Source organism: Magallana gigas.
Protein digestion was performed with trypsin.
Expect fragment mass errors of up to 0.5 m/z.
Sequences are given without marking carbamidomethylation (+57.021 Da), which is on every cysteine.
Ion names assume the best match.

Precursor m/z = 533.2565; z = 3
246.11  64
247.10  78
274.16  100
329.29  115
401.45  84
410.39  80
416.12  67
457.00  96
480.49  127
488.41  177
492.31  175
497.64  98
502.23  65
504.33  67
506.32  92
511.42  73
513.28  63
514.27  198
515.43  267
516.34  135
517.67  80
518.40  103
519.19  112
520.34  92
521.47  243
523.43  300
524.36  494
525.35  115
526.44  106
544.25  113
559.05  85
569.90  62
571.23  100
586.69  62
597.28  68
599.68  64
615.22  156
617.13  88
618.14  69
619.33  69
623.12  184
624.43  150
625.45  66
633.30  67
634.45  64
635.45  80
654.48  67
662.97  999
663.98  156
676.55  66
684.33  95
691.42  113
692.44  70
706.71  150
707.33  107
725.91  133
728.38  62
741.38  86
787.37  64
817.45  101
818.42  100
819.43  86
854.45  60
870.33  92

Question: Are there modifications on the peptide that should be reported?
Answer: The answer is no.

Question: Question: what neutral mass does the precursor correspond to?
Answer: 1596.748 Da = 3 × (m/z − 1.00728).

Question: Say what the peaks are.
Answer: 329.29 (y3), 492.31 (b9(2+)), 523.43 (y10-18(2+)), 544.25 (y5), 571.23 (b11(2+)), 615.22 (y6), 619.33 (b6-17), 635.45 (b12(2+)), 706.71 (y13(2+)), 707.33 (b7), 728.38 (y7), 870.33 (b8)

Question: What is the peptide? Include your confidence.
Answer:
  NAYGETAYIASQGPR | firm, 99%

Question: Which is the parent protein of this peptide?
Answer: protein-tyrosine-phosphatase (A0A8W8NZD5), residues 668 to 682.

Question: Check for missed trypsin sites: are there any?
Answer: It has none.

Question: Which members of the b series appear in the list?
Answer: b7, b8, b9, b11 and b12.

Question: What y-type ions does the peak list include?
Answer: y3, y5, y6, y7 and y13.